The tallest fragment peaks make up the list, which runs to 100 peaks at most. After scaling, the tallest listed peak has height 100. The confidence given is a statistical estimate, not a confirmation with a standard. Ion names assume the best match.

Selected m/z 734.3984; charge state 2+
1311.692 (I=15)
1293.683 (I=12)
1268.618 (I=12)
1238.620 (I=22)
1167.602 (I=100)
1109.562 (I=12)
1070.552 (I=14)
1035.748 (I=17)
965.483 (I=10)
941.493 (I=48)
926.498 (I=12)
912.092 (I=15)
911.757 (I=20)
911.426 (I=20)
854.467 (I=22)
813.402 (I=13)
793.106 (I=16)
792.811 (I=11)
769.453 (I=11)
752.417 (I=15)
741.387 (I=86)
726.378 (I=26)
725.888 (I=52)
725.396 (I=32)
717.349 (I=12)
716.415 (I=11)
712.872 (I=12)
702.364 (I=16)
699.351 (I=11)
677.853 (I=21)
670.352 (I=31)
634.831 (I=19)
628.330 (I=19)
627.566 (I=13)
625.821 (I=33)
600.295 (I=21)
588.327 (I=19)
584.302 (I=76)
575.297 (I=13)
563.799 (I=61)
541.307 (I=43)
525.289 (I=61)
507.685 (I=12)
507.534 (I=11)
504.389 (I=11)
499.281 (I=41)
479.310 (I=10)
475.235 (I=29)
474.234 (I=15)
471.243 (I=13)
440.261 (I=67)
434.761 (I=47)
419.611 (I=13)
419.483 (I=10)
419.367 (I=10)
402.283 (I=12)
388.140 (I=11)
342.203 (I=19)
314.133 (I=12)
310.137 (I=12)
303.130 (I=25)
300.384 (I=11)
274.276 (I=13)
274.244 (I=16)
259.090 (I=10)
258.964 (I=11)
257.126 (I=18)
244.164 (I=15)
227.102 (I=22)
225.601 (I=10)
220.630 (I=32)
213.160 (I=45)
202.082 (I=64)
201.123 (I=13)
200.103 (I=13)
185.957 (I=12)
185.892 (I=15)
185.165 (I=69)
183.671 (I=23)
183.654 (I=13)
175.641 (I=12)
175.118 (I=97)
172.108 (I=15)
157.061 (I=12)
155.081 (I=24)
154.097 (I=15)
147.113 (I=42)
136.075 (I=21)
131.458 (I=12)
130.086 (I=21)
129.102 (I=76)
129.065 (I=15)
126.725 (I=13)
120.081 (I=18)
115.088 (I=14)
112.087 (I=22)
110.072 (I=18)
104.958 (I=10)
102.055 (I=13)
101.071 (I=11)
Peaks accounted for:
  175.118 y1 +R
  769.453 y6
  434.761 y7^2 +V
  499.281 y8^2 +E
  563.799 y9^2 +E
  628.330 y10^2 +E
  677.853 y11^2 +V
  213.160 b2 +LV
  342.203 b3 +E
  471.243 b4 +E
  600.295 b5 +E
  699.351 b6 +V
  813.402 b7 +N
  926.498 b8 +I
  1293.683 b11 +PNR
  525.289 y4-17
  752.417 y6-17
  1109.562 y9-17
  1238.620 y10-17
  185.165 a2
  725.396 precursor-18^2
  725.888 precursor-17^2
  102.055 E immonium
  112.087 R-17 immonium
Possible sequences:
#1 LVEEEVNIPNRR [very high, 99%]
Elemental formula: C62H106N20O21 | Monoisotopic mass: 1466.7841 Da | Precursor mass error: -1.3 ppm | Bond coverage: 9 of 11 | Protein match: Methionine adenosyltransferase 2 subunit beta (MAT2B, Q9NZL9) | Protein's organism: Homo sapiens
Another precursor seems to contribute: SNTPESIAETPPAR/2 at m/z 735.36, with b2 202.082, b3 303.130, y4 440.261, y5 541.307, y6 670.352, y7 741.387, y10 1070.552, y11 1167.602

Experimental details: Material from Homo sapiens was analysed. Sample conditions: strain: HEK293; material: cell lysate; extract: GFP-Trap affinity pull-down. Protein digestion was performed with trypsin. Precursors were fragmented using HCD; instrument: Q Exactive HF-X.